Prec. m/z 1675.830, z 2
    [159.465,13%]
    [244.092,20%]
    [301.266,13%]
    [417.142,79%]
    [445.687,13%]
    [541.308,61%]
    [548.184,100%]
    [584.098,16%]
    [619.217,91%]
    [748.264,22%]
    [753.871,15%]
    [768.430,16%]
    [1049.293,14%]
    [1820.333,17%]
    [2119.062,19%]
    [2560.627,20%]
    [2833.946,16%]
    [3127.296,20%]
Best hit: (ac)-MENMAEEELLPLEKEEVEVAQVQVPTPAR
Posterior probability: 60%
Not ruled out: anything else, probability 40%
Fragment annotation:
    [159.465,13%] <n/a>
    [244.092,20%] <int(EN)>
    [301.266,13%] <n/a>
    [417.142,79%] <b(3)>
    [445.687,13%] <n/a>
    [541.308,61%] <y(5)>
    [548.184,100%] <b(4)>
    [584.098,16%] <n/a>
    [619.217,91%] <b(5)>
    [748.264,22%] <b(6)>
    [753.871,15%] <n/a>
    [768.430,16%] <y(7)>
    [1049.293,14%] <n/a>
    [1820.333,17%] <n/a>
    [2119.062,19%] <n/a>
    [2560.627,20%] <n/a>
    [2833.946,16%] <n/a>
    [3127.296,20%] <n/a>

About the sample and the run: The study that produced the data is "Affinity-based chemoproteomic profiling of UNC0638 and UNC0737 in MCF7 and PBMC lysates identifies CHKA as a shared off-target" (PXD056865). Sampled organism(s): Homo sapiens. Affinity-based chemoproteomics was used to find protein targets of the G9a/GLP inhibitor UNC0638 and its inactive control UNC0737. A biotinylated UNC0638 analogue on streptavidin beads enriched binders from MCF7 or PBMC lysates pre-incubated with DMSO, UNC0638 or UNC0737 as competitors. The sample: strain: MCF7; material: whole cell lysate; extract: affinity pull-down on immobilised UNC0965 (biotinylated UNC0638). Proteolysis: trypsin. The instrument used was Q Exactive. These are deconvoluted peaks, so an ion of higher charge, the precursor included, can appear at its 1+ m/z.